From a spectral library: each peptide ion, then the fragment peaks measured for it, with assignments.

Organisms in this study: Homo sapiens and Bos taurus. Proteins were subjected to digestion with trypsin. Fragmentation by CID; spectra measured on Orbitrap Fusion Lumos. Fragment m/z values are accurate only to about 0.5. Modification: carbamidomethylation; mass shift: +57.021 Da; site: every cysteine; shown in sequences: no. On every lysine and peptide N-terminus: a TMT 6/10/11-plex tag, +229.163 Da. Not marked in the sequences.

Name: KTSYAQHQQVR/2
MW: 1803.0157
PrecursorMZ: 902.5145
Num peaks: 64
530.3 158 y4
559.4 185 a1
587.4 635 b1
588.4 151 b1 M+1
637.9 170 b7^2
638.4 152
667.3 400 y5
688.4 272 b2
701.9 389 b8^2
702.4 245
710.4 141
757.4 185 b3-H2O
765.9 616 b9^2
766.4 586
766.9 230
775.5 144 b3
795.4 197 y6
801.4 135
801.9 140
815.4 554 b10^2
815.9 402
816.4 237
823.9 451
824.5 739
824.9 539
825.4 519
825.9 307
863.9 121
866.4 300 y7
867.4 149 y7 M+1
871.9 148
872.4 624
872.9 466
873.5 128
880.5 403
880.9 372
881.4 180
885.4 180
893.9 268
938.5 273 b4
1009.5 307 b5
1010.6 180 b5 M+1
1029.5 213 y8
1116.5 378 y9
1117.5 259 y9 M+1
1137.6 627 b6
1138.6 357 b6 M+1
1217.5 999 y10
1218.5 749 y10 M+1
1219.5 163
1274.6 351 b7
1275.7 181 b7 M+1
1402.7 162 b8
1530.7 145 b9
1574.7 174
1575.7 152
1629.7 343 b10
1630.7 268 b10 M+1
1631.8 193
1646.8 528
1647.7 729
1648.8 872
1649.8 906
1650.8 441
Certainty: confident, 99%

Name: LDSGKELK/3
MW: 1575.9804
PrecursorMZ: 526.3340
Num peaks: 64
230.1 256
288.2 58
351.7 68
376.3 217 y1
407.7 82
458.3 320 b2
459.3 95 b2 M+1
463.3 98
464.2 121
473.3 65
480.3 80 b5^2
486.3 120
486.8 142
487.3 110
489.3 143 y2
504.8 78
505.3 81
508.3 121
517.3 121 a3 or y5^2
517.8 77
520.4 99 p-H2O^3
521.0 59
539.2 70
544.8 143 b6^2
545.3 72 b3
553.8 74
560.3 573 y6^2
560.8 241
561.3 63
591.3 82
600.3 87 y3-H2O
600.8 62
601.3 61
604.4 120
605.4 64
610.3 71
617.8 135 y7^2
618.3 152 y3
618.9 58
619.5 81
649.4 64
652.3 61
674.4 221
674.9 96
676.4 67
701.4 97
701.9 64
702.4 96
702.9 123
709.4 99
709.9 278
710.4 993
710.9 689
711.4 999
711.9 849
712.3 343
712.8 100
764.4 80
877.5 66
893.5 61
894.6 85
895.4 60
896.5 131
897.4 92
Certainty: confident, 99%

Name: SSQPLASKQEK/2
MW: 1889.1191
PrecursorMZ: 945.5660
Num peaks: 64
376.3 467 y1 or a2
386.3 175 b2-H2O
447.3 147
471.3 406
475.3 162
499.3 118
518.2 203
532.3 498 b3
560.3 193
570.4 477
571.3 154
586.3 234
587.3 238
588.4 194
589.4 131
633.4 124 y3
645.4 399
679.9 275 y8^2
680.3 205
700.4 254
716.4 581
728.3 162
733.4 203
742.4 234 b5
743.5 217
744.4 130
745.3 147
746.4 444
757.9 113 b10^2
758.3 113
770.4 131
771.5 782
772.4 211
773.4 179
787.4 238 y10^2
788.4 753
789.5 603
790.5 544
791.5 460
813.4 169 b6
866.9 152
867.4 189
867.9 125
868.4 363
868.8 150
899.6 163
901.5 174
910.4 118
923.3 158
927.6 999
928.4 676
929.3 180
990.6 187 y4
1077.5 231 y5
1078.6 143 y5 M+1
1148.6 176 y6
1358.7 712 y8
1359.7 425 y8 M+1
1514.7 167 b10
1732.8 252
1733.8 189
1734.9 152
1735.8 280
1736.8 139
Certainty: confident, 99%

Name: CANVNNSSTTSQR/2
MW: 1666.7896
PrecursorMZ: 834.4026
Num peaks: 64
248.2 80
376.3 91
390.2 66
461.2 38 b2
473.3 126 y4-H2O
490.3 107
520.4 114
559.5 50
575.3 132 b3
586.4 36
587.4 999
588.3 161
589.3 51
605.3 49
606.3 45
617.3 38
635.3 37
644.4 43
646.3 56 a4
660.4 88
661.3 37
674.4 79 b4
676.3 36
677.4 51
678.4 123
679.4 72
680.4 79
688.5 65
692.4 40
706.5 69
719.4 40
770.5 81 b5-H2O
771.4 809 b5-NH3
788.4 72 b5
789.4 41 b5 M+1
790.4 36
791.4 53
799.4 46
803.3 56
803.8 44
805.4 36
812.4 57
812.9 37
815.4 122
816.4 249
817.4 474
818.4 109
825.3 44 p-H2O^2
825.8 60
826.4 41
902.4 43 b6
994.4 85 y9
995.4 43 y9 M+1
1021.5 43
1092.4 52
1093.5 72 y10
1207.5 49 y11
1229.5 39
1278.5 76
1279.5 47
1510.6 78
1511.6 78
1512.6 90
1513.6 71
Certainty: confident, 99%

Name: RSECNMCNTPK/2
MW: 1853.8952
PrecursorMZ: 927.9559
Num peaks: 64
376.2 195 y1
473.3 745 y2 or b2
474.3 100
597.3 95
602.3 133 b3
671.4 113 y4-NH3
674.5 94
698.4 120
699.3 106
753.4 230
754.3 114
770.4 279
771.4 272
772.4 270
773.4 247
774.3 128
813.4 116
825.6 113
840.7 206
841.7 171
848.6 216
849.7 477
850.6 324
863.4 113
865.3 97
866.3 112
867.5 168
868.4 132
874.0 93
875.0 105
876.3 124 b5
881.7 103
882.6 498
883.4 91
884.6 184
885.5 93
891.6 79
896.0 102
897.3 157
898.2 270
906.0 999
906.8 227
907.4 88
909.5 571
910.5 938
911.4 477
919.5 367
979.4 142 y6
991.5 84
1076.4 83
1253.5 151 y8
1281.4 124 b8
1338.4 119
1355.5 79
1364.5 100 b9-H2O
1365.4 96 b9-H2O M+1
1382.5 247 b9 or y9
1383.4 181
1384.4 93
1697.6 176
1698.7 230
1699.6 348
1700.7 286
1701.7 198
Certainty: confident, 99%